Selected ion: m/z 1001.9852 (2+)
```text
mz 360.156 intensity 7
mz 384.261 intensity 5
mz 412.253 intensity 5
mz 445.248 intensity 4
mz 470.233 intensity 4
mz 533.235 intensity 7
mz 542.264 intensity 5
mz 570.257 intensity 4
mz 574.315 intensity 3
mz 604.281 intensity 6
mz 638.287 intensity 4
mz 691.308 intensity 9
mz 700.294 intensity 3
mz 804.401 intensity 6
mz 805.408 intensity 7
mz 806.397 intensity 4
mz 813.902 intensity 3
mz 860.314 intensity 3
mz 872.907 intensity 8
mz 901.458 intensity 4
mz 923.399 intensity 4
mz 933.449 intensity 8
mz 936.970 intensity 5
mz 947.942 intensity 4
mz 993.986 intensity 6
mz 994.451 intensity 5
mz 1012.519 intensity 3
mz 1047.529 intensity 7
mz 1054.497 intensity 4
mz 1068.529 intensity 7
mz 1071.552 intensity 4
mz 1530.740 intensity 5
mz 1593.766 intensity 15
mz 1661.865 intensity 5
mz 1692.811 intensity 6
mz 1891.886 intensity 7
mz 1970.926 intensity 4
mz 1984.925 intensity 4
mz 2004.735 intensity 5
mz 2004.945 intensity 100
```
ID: MLDINNQQLELSDWQR
Confidence: 0.90
Next best: none
Mods: none; Calculated mass: 2001.9578 Da; Share of listed intensity explained: 16%; Cleavages seen: 6 of 15; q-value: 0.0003; From protein: Agrin (Agrn, A2ASQ1); Location: 1404-1419
Matched peaks: 691.308 -> y5, 933.449 -> y7, 360.156 -> b3, 804.401 -> y6, 604.281 -> y4, 1530.740 -> y12, 570.257 -> b5-NH3, 813.902 -> y13-NH3++

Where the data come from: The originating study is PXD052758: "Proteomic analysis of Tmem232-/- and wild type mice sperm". Taxon: Mus musculus. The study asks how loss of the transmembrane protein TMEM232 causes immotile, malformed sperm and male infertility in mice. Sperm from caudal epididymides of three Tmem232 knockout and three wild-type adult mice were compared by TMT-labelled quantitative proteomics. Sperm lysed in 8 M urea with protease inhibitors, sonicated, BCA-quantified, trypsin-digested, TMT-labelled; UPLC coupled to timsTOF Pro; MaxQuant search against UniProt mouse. The sample: material: sperm from caudal epididymis; time: 8 weeks old; multiplexed genotypes: Tmem232 knockout and wild type. Cleaved with trypsin. The data come from timsTOF Pro. Where isotope peaks gave a fragment's charge, it was converted to its singly charged m/z.